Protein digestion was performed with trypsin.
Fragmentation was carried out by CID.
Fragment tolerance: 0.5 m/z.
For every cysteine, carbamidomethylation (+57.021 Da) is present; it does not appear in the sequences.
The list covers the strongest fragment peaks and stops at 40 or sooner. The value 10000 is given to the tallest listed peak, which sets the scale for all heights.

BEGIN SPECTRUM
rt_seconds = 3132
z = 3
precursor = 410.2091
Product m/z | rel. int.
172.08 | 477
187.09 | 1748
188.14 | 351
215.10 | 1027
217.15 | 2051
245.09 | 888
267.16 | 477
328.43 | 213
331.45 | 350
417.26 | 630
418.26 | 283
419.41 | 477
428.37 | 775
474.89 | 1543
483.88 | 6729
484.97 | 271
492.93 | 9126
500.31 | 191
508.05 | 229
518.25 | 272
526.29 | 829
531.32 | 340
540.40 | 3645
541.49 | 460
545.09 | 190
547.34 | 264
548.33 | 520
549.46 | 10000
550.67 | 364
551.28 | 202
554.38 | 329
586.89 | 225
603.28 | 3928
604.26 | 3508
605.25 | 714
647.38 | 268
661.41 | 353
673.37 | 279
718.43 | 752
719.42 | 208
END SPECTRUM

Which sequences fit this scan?
MLEISHSFHK [98%]

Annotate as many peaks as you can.
549.46	y9²⁺
492.93	y8²⁺
483.88	y8-H2O²⁺
540.40	y9-H2O²⁺
217.15	a2
245.09	b2
428.37	y7²⁺
267.16	y2-NH3
518.25	y4
328.43	y5²⁺

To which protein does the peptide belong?
Glucose-6-phosphate isomerase (B9G79_14760, A0A1Z3NBC0, Bdellovibrio bacteriovorus), residues 1 to 10.

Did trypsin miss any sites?
No missed cleavages.

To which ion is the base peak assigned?
At m/z 549.46 the ion is y9²⁺, which denotes the last 9 residues (LEISHSFHK), charge 2+.

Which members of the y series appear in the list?
y4, y5, y7, y8 and y9.